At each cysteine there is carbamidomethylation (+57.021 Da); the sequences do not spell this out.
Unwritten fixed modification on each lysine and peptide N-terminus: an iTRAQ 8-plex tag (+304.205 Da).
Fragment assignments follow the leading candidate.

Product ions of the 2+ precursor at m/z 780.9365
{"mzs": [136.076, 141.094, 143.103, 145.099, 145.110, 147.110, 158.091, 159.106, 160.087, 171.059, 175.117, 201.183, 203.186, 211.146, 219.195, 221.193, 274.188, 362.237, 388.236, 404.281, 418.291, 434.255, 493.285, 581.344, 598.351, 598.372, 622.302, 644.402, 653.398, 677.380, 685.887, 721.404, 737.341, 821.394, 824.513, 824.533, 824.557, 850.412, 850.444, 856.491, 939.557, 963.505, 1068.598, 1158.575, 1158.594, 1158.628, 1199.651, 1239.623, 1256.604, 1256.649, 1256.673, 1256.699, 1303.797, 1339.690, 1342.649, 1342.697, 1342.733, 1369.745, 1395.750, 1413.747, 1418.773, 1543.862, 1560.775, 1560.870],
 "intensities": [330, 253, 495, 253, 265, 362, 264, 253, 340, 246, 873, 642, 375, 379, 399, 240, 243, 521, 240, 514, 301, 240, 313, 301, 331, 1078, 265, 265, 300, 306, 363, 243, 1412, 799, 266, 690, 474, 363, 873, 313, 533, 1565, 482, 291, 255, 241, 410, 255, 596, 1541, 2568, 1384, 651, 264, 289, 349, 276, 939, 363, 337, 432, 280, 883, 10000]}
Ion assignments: [(175.117, "y1 +R"), (388.236, "y3 +VN"), (598.372, "y5 +PL"), (824.533, "y7 +LI"), (939.557, "y8 +D"), (1068.598, "y9 +E"), (1199.651, "y10 +M"), (362.237, "b1 +G"), (737.341, "b4 +MED"), (850.444, "b5 +L"), (963.505, "b6 +I"), (158.091, "y1-NH3"), (581.344, "y5-NH3"), (1369.745, "b10-NH3"), (1560.870, "prec")]
Proposed sequence: GMEDLIPLVNR [very strong, 99%]
Modified residues: only the fixed ones
Calculated monoisotopic mass: 1559.8648 Da
Backbone bonds with an ion: 8 of 10
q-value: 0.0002
Source protein: Dynamin-1 (Dnm1, P39053)
Observed mass: 1559.858 Da
Residues whose order the peaks leave open: P7-L8, V9-N10

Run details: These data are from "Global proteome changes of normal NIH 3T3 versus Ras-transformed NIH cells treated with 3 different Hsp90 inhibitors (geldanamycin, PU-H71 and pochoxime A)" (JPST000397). The sample is from Mus musculus. The protease here was trypsin. Measurements were performed with TripleTOF 5600 as the instrument.